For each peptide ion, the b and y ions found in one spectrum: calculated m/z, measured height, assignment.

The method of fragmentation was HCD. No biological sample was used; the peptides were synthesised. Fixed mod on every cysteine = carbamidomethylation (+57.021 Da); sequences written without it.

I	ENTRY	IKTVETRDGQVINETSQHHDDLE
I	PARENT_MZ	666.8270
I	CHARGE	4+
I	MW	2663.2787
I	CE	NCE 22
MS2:
148.0604; 20 y1
242.1863; 31 b2
261.1445; 5 y2
343.2340; 4 b3
376.1714; 1 y3
442.3024; 1 b4
472.2640; 1 b8(2+)
490.7070; 1 y8(2+)
491.1984; 1 y4
528.6178; 1 b14(3+)
541.2309; 4 y9(2+)
562.3004; 1 b15(3+)
564.8040; 1 b10(2+)
571.3450; 3 b5
614.3383; 4 b11(2+)
664.9717; 1 y17(3+)
670.8802; 3 b12(2+)
679.6835; 1 b18(3+)
698.6543; 16 y18(3+)
719.3157; 1 y12(2+)
725.3698; 2 b19(3+)
727.9017; 2 b13(2+)
741.6685; 6 y19(3+)
763.7121; 3 b20(3+)
765.3162; 2 y6
774.6913; 9 y20(3+)
792.4230; 3 b14(2+)
802.0544; 14 b21(3+)
808.3738; 100 y21(3+)
839.7491; 17 b22(3+)
851.0721; 5 y22(3+)
861.3899; 1 y15(2+)
893.3748; 1 y7
980.4068; 2 y8
1324.5400; 1 y11

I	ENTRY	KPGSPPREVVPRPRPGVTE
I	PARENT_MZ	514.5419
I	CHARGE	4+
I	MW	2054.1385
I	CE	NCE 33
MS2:
148.0604; 2 y1
226.1550; 1 b2
249.1081; 2 y2
370.2085; 1 b4
434.2543; 1 b12(3+)
467.2613; 1 b5
502.2508; 1 y5
504.7829; 1 y9(2+)
518.6390; 1 b14(3+)
550.9899; 1 b15(3+)
554.3171; 1 y10(2+)
562.6530; 2 y15(3+)
572.8273; 1 b11(2+)
591.6637; 2 y16(3+)
603.8513; 2 y11(2+)
610.6709; 13 y17(3+)
643.0218; 100 y18(3+)
668.3726; 1 y12(2+)
755.4046; 1 y7
915.5027; 1 y17(2+)

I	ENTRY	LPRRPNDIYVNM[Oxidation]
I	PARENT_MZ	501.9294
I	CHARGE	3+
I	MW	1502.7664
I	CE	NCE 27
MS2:
166.0532; 29 y1
280.0962; 13 y2
379.1646; 1 y3
425.2381; 21 b7(2+)
481.7802; 19 b8(2+)
563.3118; 100 b9(2+)
612.8460; 100 b10(2+)
669.8675; 88 b11(2+)

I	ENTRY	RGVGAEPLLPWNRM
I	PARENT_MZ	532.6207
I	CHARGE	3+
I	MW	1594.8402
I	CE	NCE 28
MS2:
150.0583; 3 y1
285.6534; 2 b6(2+)
334.1797; 23 b7(2+)
352.1709; 60 y5(2+)
390.7218; 7 b8(2+)
408.7129; 7 y6(2+)
420.2024; 4 y3
441.2568; 4 b5
447.2638; 2 b9(2+)
513.7813; 3 y8(2+)
570.2994; 35 b6
606.2817; 10 y4
667.3522; 4 b7
703.3344; 100 y5
723.9019; 1 b13(2+)
780.4363; 60 b8
816.4185; 9 y6
893.5203; 21 b9
929.5026; 1 y7
1026.5553; 1 y8

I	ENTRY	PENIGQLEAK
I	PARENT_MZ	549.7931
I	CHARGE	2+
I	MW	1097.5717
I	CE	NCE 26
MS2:
147.1128; 9 y1
218.1499; 28 y2
227.1026; 58 b2
341.1456; 43 b3
347.1925; 8 y3
379.7240; 1 y7(2+)
436.7455; 1 y8(2+)
454.2296; 24 b4
460.2766; 11 y4
501.2667; 1 y9(2+)
511.2511; 2 b5
588.3351; 6 y5
639.3097; 8 b6
645.3566; 85 y6
752.3937; 5 b7
758.4407; 24 y7
872.4836; 100 y8
881.4363; 10 b8
952.4734; 4 b9
1001.5262; 39 y9

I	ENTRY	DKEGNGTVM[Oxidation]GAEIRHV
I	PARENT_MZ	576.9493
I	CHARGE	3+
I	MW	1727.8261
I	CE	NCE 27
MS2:
118.0863; 5 y1
206.1268; 1 y3(2+)
244.1292; 33 b2
255.1452; 12 y2
262.6688; 9 y4(2+)
327.1901; 4 y5(2+)
351.6563; 6 b7(2+)
362.7086; 6 y6(2+)
373.1718; 24 b3
391.2194; 21 y7(2+)
401.1905; 4 b8(2+)
411.2463; 18 y3
430.1932; 4 b4
464.7371; 73 y8(2+)
474.7082; 8 b9(2+)
503.2189; 8 b10(2+)
514.2713; 22 y9(2+)
524.3303; 30 y4
538.7375; 3 b11(2+)
564.7952; 8 y10(2+)
593.3058; 20 y11(2+)
601.2576; 5 b6
603.2588; 3 b12(2+)
650.3273; 12 y12(2+)
653.3729; 53 y5
678.8381; 72 y13(2+)
702.3053; 21 b7
724.4100; 14 y6
737.8514; 13 b14(2+)
743.3594; 100 y14(2+)
781.4315; 89 y7
801.3737; 32 b8
806.3808; 17 b15(2+)
928.4669; 33 y8
948.4091; 4 b9
1005.4306; 6 b10
1027.5353; 4 y9
1076.4677; 2 b11
1205.5103; 2 b12

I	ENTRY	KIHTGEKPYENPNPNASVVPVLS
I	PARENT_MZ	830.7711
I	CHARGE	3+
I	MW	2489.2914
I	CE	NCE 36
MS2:
106.0499; 7 y1
110.0706; 30 imm(H)
219.1339; 64 y2
242.1863; 6 b2
318.2024; 4 y3
379.2452; 12 b3
415.2551; 100 y4
480.2929; 6 b4
514.3235; 4 y5
592.3090; 5 b10(2+)
649.3304; 15 b11(2+)
666.3569; 13 b6
697.8568; 8 b12(2+)
754.8782; 72 b13(2+)
794.4519; 17 b7
803.4046; 10 b14(2+)
860.4261; 19 b15(2+)
895.9446; 28 b16(2+)
939.4607; 45 b17(2+)
988.9949; 34 b18(2+)
1038.5291; 32 b19(2+)
1297.6536; 11 b11
1508.7493; 5 b13

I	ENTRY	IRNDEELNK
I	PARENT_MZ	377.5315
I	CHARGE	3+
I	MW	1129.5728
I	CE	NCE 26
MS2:
147.1128; 100 y1
250.1348; 33 b4(2+)
261.1557; 91 y2
270.1924; 19 b2
314.6561; 15 b5(2+)
374.2398; 89 y3
384.2354; 47 b3
499.2623; 98 b4
503.2824; 70 y4
509.2516; 40 y8(2+)
628.3049; 58 b5
632.3250; 25 y5
757.3475; 44 b6

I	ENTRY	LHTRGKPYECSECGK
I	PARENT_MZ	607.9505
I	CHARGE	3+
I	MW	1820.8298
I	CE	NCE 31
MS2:
147.1128; 21 y1
204.1343; 30 y2
251.1503; 73 b2
347.2114; 20 b6(2+)
364.1649; 48 y3
370.6387; 6 y6(2+)
395.7378; 20 b7(2+)
477.2694; 30 b8(2+)
493.2075; 9 y4
541.7907; 36 b9(2+)
565.2181; 67 y9(2+)
580.2396; 26 y5
621.8060; 17 b10(2+)
665.3221; 6 b11(2+)
693.4155; 69 b6
729.8433; 34 b12(2+)
740.2702; 53 y6
786.3507; 100 y13(2+)
809.8587; 20 b13(2+)
838.3694; 25 b14(2+)
854.8801; 21 y14(2+)
869.3128; 51 y7
1032.3761; 18 y8
1129.4288; 29 y9

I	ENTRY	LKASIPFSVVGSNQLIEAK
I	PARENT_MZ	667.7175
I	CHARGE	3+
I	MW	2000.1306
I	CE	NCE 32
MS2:
147.1128; 15 y1
218.1499; 18 y2
242.1863; 3 b2
305.6998; 4 b6(2+)
347.1925; 26 y3
422.7500; 12 b8(2+)
460.2766; 22 y4
513.3395; 12 b5
529.7957; 6 y10(2+)
573.3607; 14 y5
610.3923; 2 b6
701.4192; 9 y6
714.8959; 4 b14(2+)
757.4607; 9 b7
815.4622; 12 y7
844.4927; 35 b8
902.4942; 22 y8
943.5612; 36 b9
959.5156; 100 y9
1042.6295; 4 b10
1058.5841; 30 y10
1157.6525; 3 y11
1244.6844; 2 y12

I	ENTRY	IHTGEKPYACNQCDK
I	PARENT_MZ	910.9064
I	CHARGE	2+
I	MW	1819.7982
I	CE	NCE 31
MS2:
147.1128; 5 y1
251.1503; 100 b2
262.1397; 5 y2
352.1979; 35 b3
409.2194; 4 b4
422.1704; 23 y3
538.2620; 19 b5
550.2290; 5 y4
664.2719; 10 y5
666.3569; 31 b6
735.3110; 4 y12(2+)
785.8348; 38 y13(2+)
824.3026; 15 y6
837.8536; 13 b14(2+)
854.3643; 34 y14(2+)
895.3397; 17 y7
926.4730; 6 b8
997.5101; 8 b9
1155.4558; 86 y9
1271.5837; 5 b11
1283.5507; 13 y10
1412.5933; 4 y11
1469.6147; 18 y12
1570.6625; 28 y13